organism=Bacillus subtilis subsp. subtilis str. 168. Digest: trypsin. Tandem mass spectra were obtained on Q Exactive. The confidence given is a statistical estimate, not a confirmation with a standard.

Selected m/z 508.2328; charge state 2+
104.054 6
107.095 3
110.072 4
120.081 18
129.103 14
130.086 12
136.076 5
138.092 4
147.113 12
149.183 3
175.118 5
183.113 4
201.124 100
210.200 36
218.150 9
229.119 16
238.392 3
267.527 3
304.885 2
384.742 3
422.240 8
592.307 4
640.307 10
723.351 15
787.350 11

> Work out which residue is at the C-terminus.
Residue: lysine (K).

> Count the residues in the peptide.
It has 9 residues.

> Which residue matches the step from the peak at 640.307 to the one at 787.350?
It works out to 147.043, which fits methionine (M) with oxidation (residue mass 147.035).

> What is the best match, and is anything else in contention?
#1 DLM[Oxidation]MSGFAK (high, 95%)

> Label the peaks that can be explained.
201.124 (a2), 120.081 (imm F), 229.119 (b2), 723.351 (y7-CH4SO), 129.103 (y1-H2O), 130.086 (y1-NH3), 147.113 (y1), 787.350 (y7), 640.307 (y6), 218.150 (y2), 422.240 (y4), 104.054 (imm M)

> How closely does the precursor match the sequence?
The mass error is -0.4 ppm, as the calculated m/z is 508.2330.

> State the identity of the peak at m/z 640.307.
Peak m/z 640.307 -> y6: the last 6 residues (MSGFAK), charge 1+.